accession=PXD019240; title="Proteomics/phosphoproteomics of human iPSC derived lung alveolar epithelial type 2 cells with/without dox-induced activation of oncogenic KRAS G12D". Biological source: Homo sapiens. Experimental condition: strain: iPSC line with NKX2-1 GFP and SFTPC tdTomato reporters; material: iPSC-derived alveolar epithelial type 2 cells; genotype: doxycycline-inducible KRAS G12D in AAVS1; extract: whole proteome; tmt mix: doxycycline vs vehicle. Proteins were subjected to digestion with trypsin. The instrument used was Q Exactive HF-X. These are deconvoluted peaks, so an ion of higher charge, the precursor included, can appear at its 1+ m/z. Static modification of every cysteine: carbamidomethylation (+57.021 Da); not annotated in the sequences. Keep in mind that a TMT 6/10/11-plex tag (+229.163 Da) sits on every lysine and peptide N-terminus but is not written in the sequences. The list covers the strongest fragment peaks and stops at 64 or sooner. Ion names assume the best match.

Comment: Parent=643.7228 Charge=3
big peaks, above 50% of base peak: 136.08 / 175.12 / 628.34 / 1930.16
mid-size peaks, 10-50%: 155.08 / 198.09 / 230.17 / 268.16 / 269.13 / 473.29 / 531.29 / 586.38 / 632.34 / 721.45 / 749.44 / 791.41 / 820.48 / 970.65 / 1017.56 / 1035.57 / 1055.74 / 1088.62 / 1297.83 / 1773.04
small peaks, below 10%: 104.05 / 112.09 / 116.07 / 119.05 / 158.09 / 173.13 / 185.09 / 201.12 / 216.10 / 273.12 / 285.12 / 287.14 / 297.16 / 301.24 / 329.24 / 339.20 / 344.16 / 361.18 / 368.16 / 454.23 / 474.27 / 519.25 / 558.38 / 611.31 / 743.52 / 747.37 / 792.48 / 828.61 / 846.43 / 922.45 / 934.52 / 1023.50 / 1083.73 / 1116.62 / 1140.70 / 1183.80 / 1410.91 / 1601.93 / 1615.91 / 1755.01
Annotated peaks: 112.09 immonium R-NH3; 158.09 y1-NH3; 175.12 y1; 216.10 y4-NH3^2; 230.17 tag ion; 287.14 y2-NH3; 301.24 a1; 329.24 b1; 519.25 y5; 632.34 y6; 743.52 b3; 747.37 y7; 846.43 y8; 970.65 b5; 1055.74 a6; 1083.73 b6; 1297.83 b8; 1410.91 b9
Match: VGKLNLVDLAGSER
Match probability: 0.98
Modified residues: only the fixed ones
Mass error: +0.3 ppm
Explained intensity: 28%
Bond coverage: 8 of 13
Observed mass: 1928.147 Da
Order not shown by the fragments: G2-K3, L4-N5, A10-E13